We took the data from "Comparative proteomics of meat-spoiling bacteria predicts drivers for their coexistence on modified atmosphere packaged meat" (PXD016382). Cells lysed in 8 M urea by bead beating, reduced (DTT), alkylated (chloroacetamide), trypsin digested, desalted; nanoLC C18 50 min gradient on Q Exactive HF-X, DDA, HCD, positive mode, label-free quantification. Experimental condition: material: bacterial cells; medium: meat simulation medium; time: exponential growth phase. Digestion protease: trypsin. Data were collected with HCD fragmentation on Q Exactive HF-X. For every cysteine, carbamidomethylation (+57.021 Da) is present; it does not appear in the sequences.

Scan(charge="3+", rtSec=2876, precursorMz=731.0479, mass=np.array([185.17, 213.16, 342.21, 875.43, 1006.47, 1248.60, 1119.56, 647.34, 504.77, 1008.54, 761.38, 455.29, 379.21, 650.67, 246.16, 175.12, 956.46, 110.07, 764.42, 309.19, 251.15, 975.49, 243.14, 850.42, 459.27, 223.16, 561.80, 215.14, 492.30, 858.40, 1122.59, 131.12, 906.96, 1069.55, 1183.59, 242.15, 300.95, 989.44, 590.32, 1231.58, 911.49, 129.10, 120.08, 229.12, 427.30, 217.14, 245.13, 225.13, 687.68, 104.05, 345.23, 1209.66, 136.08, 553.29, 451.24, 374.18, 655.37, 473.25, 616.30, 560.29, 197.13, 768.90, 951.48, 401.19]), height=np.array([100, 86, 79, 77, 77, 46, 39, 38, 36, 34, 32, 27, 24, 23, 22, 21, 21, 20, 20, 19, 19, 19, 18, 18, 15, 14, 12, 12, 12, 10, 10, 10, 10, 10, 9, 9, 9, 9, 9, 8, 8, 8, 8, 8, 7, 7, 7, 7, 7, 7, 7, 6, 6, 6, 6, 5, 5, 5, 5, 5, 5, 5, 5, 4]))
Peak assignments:
y1 +R: 175.12
y3 +FE: 451.24
y6 +GQK: 764.42
y7 +F: 911.49
y8 +P: 1008.54
y8 2+: 504.77
y9 +N: 1122.59
y9 2+: 561.80
y14 2+: 850.42
y15 2+ +L: 906.96
y16 2+ +H: 975.49
y16 3+: 650.67
b2 +LQ: 242.15
b3 +H: 379.21
b4 +L: 492.30
b5 +Y: 655.37
b8 +DEG: 956.46
b9 +I: 1069.55
b10 +N: 1183.59
y9-NH3 2+: 553.29
b2-NH3: 225.13
immonium H: 110.07
immonium F: 120.08
immonium Y: 136.08
Likeliest peptide: LQHLYDEGINPFGQKFER
Confidence: 0.99
Modified residues: none
Monoisotopic mass: 2190.0858 Da
Precursor error: +16.4 ppm
Share of listed intensity explained: 29%
Backbone bonds with an ion: 11 of 17
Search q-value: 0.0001
Protein: Lysine--tRNA ligase (lysS, A0A291BXU3)
Protein's organism: Brochothrix thermosphacta
Neutral mass: 2190.122 Da
Further peaks fit a co-eluting peptide: LVELMNNGMNVAR (2+), giving b2 213.16, y2 246.16, b3 342.21, y3 345.23, b4 455.29, y4 459.27, y6 647.34, y7 761.38, y8 875.43, y9 1006.47, y10 1119.56, y11 1248.60